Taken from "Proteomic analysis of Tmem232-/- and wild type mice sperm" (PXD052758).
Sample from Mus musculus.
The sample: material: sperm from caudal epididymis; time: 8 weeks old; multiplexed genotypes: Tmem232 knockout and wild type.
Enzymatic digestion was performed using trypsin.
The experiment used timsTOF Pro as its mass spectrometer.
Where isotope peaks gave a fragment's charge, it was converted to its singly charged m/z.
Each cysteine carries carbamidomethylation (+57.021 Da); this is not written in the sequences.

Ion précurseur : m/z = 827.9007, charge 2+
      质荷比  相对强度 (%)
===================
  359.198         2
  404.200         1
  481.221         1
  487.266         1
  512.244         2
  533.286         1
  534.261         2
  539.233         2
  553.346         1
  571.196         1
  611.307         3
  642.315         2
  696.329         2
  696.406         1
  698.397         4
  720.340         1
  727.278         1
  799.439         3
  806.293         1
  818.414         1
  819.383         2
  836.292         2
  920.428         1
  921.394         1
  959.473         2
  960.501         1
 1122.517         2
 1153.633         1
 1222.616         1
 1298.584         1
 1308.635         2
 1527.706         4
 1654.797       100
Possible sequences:
  KSMSVYCTPNKPSR (high, 99%)
Calculated monoisotopic mass: 1653.7967 Da
Precursor mass error: -5.9 ppm
Backbone bonds with an ion: 8 of 13
From protein: Sarcoplasmic/endoplasmic reticulum calcium ATPase 2 (Atp2a2, O55143)
Order not fixed by the main ion series: K1-S2, P9-K11, P12-R14
Matched peaks: parent = 1654.80; y(6) = 698.40; y(7) = 799.44; y(10)²⁺ = 611.31; b(6) = 696.33; y(11) = 1308.64; y(8) = 959.47; y(3) = 359.20; parent-NH3²⁺ = 819.38; y(9) = 1122.52; y(12)²⁺ = 720.34; b(5) = 533.29